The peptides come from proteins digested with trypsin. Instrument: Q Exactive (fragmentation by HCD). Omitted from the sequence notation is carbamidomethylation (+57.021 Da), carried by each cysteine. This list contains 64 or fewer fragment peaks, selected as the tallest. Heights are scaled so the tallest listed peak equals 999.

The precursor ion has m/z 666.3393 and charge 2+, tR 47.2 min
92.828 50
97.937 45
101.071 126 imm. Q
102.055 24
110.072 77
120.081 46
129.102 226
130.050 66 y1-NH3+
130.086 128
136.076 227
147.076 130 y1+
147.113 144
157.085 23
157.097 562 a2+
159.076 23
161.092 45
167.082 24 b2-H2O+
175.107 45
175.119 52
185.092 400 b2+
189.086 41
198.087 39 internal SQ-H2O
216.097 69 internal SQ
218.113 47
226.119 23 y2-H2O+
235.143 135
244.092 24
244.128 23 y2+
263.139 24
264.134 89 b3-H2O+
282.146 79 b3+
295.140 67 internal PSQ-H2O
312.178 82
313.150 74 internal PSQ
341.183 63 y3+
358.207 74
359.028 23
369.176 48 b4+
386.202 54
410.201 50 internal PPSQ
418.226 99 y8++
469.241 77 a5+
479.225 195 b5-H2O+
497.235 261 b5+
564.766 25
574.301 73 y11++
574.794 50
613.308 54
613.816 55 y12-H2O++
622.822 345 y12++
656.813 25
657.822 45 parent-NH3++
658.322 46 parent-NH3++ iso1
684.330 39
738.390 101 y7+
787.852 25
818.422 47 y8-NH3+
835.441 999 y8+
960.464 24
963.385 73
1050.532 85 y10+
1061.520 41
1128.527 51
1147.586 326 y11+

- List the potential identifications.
    SPPSQPPSRGPPQ (high, 99%)

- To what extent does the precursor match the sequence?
  That is an error of +0.8 ppm, since the calculated m/z is 666.3388.

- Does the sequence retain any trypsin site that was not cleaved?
  1, on the C-terminal side of R9.

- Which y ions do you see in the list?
  y1, y2, y3, y7, y8, y10, y11 and y12.

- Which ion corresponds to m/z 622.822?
  mz=622.822; ion=y12++; description=the last 12 residues (PPSQPPSRGPPQ), charge 2+